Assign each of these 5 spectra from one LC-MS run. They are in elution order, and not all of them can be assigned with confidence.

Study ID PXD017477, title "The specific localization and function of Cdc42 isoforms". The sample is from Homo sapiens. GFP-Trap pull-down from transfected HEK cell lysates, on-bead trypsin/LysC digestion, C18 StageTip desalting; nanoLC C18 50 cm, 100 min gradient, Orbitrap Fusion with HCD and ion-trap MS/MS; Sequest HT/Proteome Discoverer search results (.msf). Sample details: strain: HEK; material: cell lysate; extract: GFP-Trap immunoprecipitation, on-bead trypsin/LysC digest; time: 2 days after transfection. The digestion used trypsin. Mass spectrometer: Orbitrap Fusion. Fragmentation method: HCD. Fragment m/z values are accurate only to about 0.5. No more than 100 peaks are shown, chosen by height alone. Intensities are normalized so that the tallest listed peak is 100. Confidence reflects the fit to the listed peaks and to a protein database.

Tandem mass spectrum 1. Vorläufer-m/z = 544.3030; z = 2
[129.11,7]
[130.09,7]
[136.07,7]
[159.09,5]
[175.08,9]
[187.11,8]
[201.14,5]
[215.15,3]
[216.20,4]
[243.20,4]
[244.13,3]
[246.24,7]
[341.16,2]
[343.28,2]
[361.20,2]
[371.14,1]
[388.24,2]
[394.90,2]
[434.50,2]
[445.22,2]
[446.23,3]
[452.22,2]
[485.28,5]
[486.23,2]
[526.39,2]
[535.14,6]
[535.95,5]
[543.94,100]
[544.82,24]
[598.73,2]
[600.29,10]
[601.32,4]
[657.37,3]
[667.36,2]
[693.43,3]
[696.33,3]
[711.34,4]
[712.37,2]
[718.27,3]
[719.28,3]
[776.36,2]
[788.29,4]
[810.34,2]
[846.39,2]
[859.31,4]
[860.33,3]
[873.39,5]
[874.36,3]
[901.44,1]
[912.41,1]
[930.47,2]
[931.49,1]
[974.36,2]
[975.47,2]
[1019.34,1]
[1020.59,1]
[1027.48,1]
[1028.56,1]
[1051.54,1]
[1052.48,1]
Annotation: no ion series assigned
Interpretation: none found

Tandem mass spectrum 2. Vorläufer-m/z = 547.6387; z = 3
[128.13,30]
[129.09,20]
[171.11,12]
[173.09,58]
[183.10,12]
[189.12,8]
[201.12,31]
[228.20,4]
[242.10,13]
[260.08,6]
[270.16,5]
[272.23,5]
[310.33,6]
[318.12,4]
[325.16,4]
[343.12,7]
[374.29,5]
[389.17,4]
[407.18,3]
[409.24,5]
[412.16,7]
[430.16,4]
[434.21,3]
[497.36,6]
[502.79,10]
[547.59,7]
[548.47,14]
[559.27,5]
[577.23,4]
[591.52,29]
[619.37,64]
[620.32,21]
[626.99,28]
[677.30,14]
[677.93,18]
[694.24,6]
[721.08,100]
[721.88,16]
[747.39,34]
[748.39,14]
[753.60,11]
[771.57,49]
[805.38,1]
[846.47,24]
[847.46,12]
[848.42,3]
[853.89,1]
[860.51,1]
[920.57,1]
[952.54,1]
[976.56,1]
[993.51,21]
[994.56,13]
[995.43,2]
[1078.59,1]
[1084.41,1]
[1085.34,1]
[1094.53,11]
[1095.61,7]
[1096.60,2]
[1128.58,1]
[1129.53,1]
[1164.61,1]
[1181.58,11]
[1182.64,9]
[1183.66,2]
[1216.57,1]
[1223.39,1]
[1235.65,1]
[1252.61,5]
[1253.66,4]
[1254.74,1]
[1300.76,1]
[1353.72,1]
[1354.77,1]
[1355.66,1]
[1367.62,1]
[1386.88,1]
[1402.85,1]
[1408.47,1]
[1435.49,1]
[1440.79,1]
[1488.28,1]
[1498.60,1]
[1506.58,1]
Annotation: no ion series assigned
Interpretation: unknown

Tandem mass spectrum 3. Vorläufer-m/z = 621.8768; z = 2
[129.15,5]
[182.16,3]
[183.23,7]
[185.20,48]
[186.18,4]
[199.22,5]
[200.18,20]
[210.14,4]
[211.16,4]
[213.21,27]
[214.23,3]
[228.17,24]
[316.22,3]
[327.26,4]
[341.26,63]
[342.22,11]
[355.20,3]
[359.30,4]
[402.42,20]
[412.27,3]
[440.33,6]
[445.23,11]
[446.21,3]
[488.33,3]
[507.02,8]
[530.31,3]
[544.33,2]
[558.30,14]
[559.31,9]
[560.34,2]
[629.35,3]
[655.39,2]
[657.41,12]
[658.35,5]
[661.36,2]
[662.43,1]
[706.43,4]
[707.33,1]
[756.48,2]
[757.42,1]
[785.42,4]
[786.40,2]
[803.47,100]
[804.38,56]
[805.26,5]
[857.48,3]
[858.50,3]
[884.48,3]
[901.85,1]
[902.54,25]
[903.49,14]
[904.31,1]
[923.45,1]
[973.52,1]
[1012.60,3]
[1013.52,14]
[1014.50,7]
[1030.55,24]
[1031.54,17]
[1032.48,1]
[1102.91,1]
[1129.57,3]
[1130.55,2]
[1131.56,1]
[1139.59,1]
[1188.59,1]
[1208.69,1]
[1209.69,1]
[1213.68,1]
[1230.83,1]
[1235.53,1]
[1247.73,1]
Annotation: 803.47 -> y8, 402.42 -> y8^2, 902.54 -> y9, 1030.55 -> y10, 1129.57 -> y11, 213.21 -> b2, 341.26 -> b3, 440.33 -> b4, 129.15 -> y1-18, 785.42 -> y8-18, 884.48 -> y9-18, 1012.60 -> y10-18, 1013.52 -> y10-17, 185.20 -> a2, 412.27 -> a4, 804.38 -> y8+i, 903.49 -> y9+i, 1014.50 -> y10-17+i, 1031.54 -> y10+i, 1130.55 -> y11+i
Interpretation: LVKVNGESVIGK [0.65]

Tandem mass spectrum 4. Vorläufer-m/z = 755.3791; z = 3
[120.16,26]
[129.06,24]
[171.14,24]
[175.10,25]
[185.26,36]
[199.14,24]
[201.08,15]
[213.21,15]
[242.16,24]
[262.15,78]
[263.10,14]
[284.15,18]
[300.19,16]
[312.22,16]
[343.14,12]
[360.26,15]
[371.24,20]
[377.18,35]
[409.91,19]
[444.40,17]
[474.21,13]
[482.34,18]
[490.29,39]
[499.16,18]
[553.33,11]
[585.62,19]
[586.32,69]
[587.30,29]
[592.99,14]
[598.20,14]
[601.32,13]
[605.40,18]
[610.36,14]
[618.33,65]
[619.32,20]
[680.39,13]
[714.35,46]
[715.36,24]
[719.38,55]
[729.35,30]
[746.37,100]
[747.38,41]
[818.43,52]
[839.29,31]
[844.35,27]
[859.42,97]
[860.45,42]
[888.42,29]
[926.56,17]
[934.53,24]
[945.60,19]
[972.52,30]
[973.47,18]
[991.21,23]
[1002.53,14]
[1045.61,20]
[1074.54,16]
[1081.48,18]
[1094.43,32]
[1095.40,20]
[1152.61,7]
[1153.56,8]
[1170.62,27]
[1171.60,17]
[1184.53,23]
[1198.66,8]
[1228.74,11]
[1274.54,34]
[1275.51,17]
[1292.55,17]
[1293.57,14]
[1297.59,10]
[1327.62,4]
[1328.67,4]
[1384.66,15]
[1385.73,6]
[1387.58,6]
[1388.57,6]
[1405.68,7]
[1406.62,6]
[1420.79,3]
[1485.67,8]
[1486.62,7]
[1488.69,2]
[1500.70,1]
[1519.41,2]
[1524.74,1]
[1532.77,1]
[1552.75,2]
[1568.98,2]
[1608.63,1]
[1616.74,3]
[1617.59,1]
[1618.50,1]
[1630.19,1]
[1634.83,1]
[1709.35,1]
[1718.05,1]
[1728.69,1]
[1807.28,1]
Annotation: 175.10 -> y1, 262.15 -> y2, 377.18 -> y3, 490.29 -> y4, 618.33 -> y5, 746.37 -> y6, 859.42 -> y7, 972.52 -> y8, 1170.62 -> y10, 586.32 -> y10^2, 1420.79 -> y12, 839.29 -> y14^2, 171.14 -> b2, 474.21 -> b5, 844.35 -> b8, 1094.43 -> b10, 1292.55 -> b12, 1405.68 -> b13, 888.42 -> b16^2, 1045.61 -> b19^2, 601.32 -> y5-17, 729.35 -> y6-17, 1152.61 -> y10-18, 1153.56 -> y10-17, 1274.54 -> b12-18, 1387.58 -> b13-18, 1388.57 -> b13-17, 120.16 -> F immonium, 619.32 -> y5+i, 747.38 -> y6+i, 860.45 -> y7+i, 1095.40 -> b10+i, 1171.60 -> y10+i, 1275.51 -> b12-18+i, 1293.57 -> b12+i, 1406.62 -> b13+i
Interpretation: IGSSELQEFCPTILQQLDSR [0.90]
Taxon: Homo sapiens

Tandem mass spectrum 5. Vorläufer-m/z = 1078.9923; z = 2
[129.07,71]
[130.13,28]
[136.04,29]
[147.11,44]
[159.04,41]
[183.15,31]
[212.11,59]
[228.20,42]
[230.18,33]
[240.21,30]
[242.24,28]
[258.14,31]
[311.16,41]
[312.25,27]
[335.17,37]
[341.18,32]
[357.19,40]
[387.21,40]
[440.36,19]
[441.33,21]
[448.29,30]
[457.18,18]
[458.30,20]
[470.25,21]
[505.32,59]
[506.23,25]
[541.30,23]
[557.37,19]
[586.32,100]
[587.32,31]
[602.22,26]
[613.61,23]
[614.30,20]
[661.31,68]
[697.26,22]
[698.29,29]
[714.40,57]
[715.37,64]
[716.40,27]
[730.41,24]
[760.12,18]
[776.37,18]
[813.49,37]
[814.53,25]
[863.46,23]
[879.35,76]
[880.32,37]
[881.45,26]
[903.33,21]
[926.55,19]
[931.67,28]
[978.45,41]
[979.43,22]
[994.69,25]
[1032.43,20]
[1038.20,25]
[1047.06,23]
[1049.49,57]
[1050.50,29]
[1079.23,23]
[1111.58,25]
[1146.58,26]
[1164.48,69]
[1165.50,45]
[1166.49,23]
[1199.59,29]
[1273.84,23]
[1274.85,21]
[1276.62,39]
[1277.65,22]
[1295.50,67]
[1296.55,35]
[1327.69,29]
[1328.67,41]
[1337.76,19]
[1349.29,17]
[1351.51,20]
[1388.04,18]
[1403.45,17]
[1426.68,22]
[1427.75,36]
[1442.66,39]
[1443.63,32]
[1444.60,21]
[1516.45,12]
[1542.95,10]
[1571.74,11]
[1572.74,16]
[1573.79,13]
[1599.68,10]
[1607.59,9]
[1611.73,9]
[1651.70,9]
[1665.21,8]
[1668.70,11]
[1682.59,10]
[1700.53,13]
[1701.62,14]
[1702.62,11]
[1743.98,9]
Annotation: 147.11 -> y1, 335.17 -> y3, 448.29 -> y4, 505.32 -> y5, 661.31 -> y7, 776.37 -> y8, 879.35 -> y9, 978.45 -> y10, 1049.49 -> y11, 1164.48 -> y12, 1295.50 -> y13, 1442.66 -> y14, 1571.74 -> y15, 230.18 -> b3, 457.18 -> b5, 715.37 -> b7, 129.07 -> y1-18, 1032.43 -> y11-17, 212.11 -> b3-18, 311.16 -> b4-18, 697.26 -> b7-18, 698.29 -> b7-17, 586.32 -> b6 or y6-18, 506.23 -> y5+i, 716.40 -> b7+i, 880.32 -> y9+i, 979.43 -> y10+i, 1050.50 -> y11+i, 1165.50 -> y12+i, 1296.55 -> y13+i, 1443.63 -> y14+i
Interpretation: AASVQEEFMDAVCDGVGLGMK [0.90]
Taxon: Homo sapiens